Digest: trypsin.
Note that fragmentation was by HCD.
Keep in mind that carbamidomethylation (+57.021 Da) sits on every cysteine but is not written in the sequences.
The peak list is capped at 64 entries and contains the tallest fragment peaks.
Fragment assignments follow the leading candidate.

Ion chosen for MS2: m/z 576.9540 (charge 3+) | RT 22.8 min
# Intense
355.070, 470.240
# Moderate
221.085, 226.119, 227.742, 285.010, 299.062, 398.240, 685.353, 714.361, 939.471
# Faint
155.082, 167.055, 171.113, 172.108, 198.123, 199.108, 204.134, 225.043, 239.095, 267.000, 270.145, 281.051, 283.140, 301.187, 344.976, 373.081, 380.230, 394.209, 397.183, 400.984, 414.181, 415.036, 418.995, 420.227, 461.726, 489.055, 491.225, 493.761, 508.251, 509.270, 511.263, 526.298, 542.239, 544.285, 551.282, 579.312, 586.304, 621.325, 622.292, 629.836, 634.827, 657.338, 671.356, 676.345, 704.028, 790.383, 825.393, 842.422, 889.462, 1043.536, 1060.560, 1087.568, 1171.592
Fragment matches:
204.134 y2
301.187 y3
398.240 y4
526.298 y5
657.338 y6
714.361 y7
842.422 y8
939.471 y9
470.240 y9^2+
394.209 b4
508.251 b6
790.383 b9
380.230 y4-18
509.270 y5-17
825.393 y8-17
461.726 y9-17^2+
491.225 b6-17
283.140 int(PQG)
414.181 int(PQGM)
542.239 int(PQGMQ)
Likeliest peptide: PAPQGGPGQPQGMQPPGK
Confidence: 0.99
Molecular formula: C74H117N23O23S
Precursor error: -0.7 ppm
Matched intensity: 34%
Bond coverage: 10 of 17
Neutral mass: 1727.840 Da